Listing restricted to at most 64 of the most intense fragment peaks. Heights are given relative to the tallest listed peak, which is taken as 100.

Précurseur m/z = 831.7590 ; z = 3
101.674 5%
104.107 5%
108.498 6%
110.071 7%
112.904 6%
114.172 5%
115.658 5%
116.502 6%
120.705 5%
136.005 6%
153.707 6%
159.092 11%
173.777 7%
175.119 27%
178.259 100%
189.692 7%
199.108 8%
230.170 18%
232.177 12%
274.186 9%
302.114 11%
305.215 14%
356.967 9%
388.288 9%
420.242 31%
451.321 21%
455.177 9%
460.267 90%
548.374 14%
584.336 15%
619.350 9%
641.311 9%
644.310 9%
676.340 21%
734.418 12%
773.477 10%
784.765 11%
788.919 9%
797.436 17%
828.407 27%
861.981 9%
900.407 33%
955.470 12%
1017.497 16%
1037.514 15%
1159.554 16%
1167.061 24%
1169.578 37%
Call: (+304.21)-DFW(+31.99)DNLEK(+304.21)ETDWVR [85%]
PTMs: a TMTpro tag on the N-terminus, dioxidation on W3 and a TMTpro tag on K8; Error: +3.3 ppm; Explained intensity: 40%; Bond coverage: 7 of 13; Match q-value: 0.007; Source protein: Apolipoprotein A-I (Apoa1, Q00623); Residues: 93-106; Measured neutral mass: 2492.255 Da
Ion assignments: imm W (159.092); y1 (175.119); y2 (274.186); tag ion (305.215); b1 (420.242); y3 (460.267); y7²⁺ (619.350); y5 (676.340); y10-NH3²⁺ (788.919); y10²⁺ (797.436); b4 (900.407); y12-NH3²⁺ (955.470); b11²⁺ (1017.497); y13²⁺ (1037.514)

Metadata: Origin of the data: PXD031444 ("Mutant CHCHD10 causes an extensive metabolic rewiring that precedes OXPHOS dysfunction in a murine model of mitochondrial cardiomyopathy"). Organism of origin: Mus musculus. Sample conditions: material: heart. Proteolysis was carried out with trypsin. For these measurements the instrument was Orbitrap Fusion Lumos and fragmentation was done by HCD.